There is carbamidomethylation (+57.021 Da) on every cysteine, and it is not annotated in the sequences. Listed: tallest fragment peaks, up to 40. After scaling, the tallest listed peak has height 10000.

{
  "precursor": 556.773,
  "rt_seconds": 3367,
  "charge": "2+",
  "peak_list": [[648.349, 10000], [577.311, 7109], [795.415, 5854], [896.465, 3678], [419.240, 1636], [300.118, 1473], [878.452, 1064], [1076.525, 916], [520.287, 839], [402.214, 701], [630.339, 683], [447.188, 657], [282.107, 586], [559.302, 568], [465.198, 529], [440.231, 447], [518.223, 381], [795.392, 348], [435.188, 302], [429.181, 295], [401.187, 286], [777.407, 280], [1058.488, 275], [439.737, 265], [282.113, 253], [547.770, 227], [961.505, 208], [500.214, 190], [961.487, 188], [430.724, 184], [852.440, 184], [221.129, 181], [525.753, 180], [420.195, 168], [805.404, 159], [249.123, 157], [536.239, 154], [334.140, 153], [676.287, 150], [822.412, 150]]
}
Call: DTTFAGTPFR, 99%
Modified residues: none
Intensity explained: 86%
Bond coverage: 6 of 9
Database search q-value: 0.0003
Annotated peaks:
internal-TF-CO 221.129
internal-TF 249.123
b3-H2O 300.118
y3-NH3 402.214
y3 419.240
b4-H2O 447.188
b4 465.198
b5-H2O 518.223
y4 520.287
b5 536.239
prec-H2O^2 547.770
y5-H2O 559.302
y5 577.311
y6-H2O 630.339
y6 648.349
y7-H2O 777.407
y7 795.415
y8-H2O 878.452
y8 896.465

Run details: The digestion used trypsin. The peptides were measured on timsTOF HT.